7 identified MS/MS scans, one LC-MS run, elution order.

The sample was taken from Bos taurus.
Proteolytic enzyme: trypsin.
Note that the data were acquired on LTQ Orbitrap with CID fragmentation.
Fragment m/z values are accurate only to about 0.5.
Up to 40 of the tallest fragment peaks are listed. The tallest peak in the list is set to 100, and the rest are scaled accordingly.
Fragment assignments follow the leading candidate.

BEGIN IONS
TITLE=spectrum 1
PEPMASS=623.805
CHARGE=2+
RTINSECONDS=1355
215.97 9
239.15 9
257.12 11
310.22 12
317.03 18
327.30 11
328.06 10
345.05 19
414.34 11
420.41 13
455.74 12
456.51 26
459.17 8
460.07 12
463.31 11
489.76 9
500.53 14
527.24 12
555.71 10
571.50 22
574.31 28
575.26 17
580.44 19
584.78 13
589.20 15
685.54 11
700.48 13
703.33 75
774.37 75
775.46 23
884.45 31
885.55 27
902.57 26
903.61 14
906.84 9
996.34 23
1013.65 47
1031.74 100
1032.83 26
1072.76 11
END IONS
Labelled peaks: y5 (574.31), y6 (703.33), y7 (774.37), y8 (902.57), y9 (1031.74), y10(2+) (580.44), b2 (215.97), b3 (345.05), b3-H2O (327.30), b5-NH3 (527.24), y3 or a3 (317.03), y7 iso1 (775.46), y8 iso1 (903.61), y9 iso1 (1032.83)
Peptide call: SKEQAEQEAAR (firm, 99%)

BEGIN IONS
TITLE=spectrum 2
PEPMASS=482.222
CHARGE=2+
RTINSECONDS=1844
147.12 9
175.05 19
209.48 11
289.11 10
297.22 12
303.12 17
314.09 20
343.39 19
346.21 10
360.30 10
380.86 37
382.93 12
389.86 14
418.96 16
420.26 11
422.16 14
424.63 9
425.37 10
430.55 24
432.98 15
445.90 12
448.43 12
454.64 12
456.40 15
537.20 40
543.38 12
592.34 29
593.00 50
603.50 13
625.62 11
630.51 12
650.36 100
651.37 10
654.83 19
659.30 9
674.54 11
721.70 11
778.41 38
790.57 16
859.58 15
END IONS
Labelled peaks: y1 (175.05), y3 (422.16), y4 (537.20), y5 (650.36), y6 (778.41), y6(2+) (389.86), y7(2+) (425.37), b3 (314.09), y6-H2O(2+) (380.86), y5 iso1 (651.37)
Peptide call: NAQLDC(+57.02)SR (firm, 99%)

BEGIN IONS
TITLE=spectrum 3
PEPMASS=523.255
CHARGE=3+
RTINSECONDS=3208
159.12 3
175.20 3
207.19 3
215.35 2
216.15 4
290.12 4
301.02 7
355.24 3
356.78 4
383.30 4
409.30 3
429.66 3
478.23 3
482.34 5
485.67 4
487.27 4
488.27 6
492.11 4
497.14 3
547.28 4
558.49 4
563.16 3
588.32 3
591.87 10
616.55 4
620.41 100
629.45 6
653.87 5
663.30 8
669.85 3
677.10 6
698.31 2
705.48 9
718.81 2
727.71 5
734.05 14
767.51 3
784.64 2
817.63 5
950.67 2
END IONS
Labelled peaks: y1 (175.20), y2 (290.12), y11(2+) (591.87), y12(2+) (620.41), y13(2+) (677.10), y14(2+) (705.48), y15(2+) (734.05), b2 (159.12), b3 (216.15), b7-H2O (588.32)
Peptide call: TGGIGGYSAAGTREDR (firm, 99%)

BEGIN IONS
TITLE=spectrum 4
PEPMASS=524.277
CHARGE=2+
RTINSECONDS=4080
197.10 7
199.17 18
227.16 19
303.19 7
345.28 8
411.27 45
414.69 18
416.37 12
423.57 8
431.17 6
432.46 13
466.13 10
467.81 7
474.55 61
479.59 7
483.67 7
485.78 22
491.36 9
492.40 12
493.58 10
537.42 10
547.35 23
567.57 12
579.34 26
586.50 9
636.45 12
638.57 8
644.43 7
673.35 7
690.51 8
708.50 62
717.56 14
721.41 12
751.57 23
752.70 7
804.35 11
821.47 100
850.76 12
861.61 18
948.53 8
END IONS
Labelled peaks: y3 (345.28), y4 (432.46), y5 (547.35), y7 (717.56), y8 (804.35), y9 (861.61), y10 (948.53), a4 (303.19)
Peptide call: VSGSGLDSLGR (firm, 98%)

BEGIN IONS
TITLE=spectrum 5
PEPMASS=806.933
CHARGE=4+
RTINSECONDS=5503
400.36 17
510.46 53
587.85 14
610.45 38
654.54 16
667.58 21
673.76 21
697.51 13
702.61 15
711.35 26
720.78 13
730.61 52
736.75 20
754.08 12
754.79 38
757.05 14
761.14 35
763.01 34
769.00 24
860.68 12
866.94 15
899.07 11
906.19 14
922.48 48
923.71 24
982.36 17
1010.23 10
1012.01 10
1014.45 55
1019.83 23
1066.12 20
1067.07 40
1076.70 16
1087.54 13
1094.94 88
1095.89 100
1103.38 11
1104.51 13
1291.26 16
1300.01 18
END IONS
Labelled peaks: y3 (400.36), y5 (610.45), y6 (697.51), y7 (754.79), y9 (922.48), y10 (1019.83), y10(2+) (510.46), y11 (1076.70), y14(2+) (667.58), b20-H2O(2+) (1066.12), b21-H2O(2+) (1094.94)
Peptide call: QGPPLQQRPTPQGQQHLSGLGPPAGSPLPQR (good, 90%)

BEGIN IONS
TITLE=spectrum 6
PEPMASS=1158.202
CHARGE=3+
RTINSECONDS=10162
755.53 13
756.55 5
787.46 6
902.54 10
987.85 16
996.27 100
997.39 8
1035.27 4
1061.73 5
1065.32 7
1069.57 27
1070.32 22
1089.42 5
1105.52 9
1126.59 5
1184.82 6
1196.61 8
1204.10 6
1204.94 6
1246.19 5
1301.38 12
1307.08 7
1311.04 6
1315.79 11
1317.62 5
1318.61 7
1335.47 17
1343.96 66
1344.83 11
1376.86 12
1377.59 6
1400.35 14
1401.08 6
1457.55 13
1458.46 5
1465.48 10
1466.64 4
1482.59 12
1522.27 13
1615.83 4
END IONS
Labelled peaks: y6 (755.53), y7 (902.54), y9 (1196.61), y17(2+) (996.27), y18(2+) (1069.57), y20(2+) (1184.82), y23(2+) (1343.96), y24(2+) (1400.35), y25(2+) (1457.55), b7 (787.46), b10 (1105.52), b12 (1335.47), b13 (1482.59), b12-H2O (1317.62), b12-NH3 (1318.61), b13-NH3 (1465.48), y6 iso1 (756.55), b13-NH3 iso1 (1466.64)
Peptide call: DEDAENLGNFVMFPANGNIDLMYFPYYGKK (good, 90%)

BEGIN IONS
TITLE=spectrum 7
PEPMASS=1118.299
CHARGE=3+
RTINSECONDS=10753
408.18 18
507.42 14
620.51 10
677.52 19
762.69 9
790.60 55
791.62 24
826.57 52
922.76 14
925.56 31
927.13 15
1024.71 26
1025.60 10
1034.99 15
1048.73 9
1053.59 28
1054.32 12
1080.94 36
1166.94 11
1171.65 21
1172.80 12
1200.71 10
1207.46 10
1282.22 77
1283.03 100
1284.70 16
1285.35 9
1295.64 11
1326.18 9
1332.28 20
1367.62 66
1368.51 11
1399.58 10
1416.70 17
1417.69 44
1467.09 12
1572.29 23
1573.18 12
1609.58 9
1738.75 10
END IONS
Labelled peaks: y7 (826.57), y8 (925.56), y9 (1024.71), y10 (1171.65), y11 (1284.70), y24(2+) (1282.22), y26(2+) (1367.62), y27(2+) (1416.70), y30(2+) (1572.29), y30(3+) (1048.73), y31(3+) (1080.94), b6 (620.51), b8 (790.60), b12 (1200.71), b21(2+) (1034.99), b16-H2O(2+) or a8 (762.69), b8 iso1 (791.62), y9 iso1 (1025.60), y10 iso1 (1172.80)
Peptide call: LPPNVVAVPDVVQAAADADILIFVVPHQFIGK (good, 90%)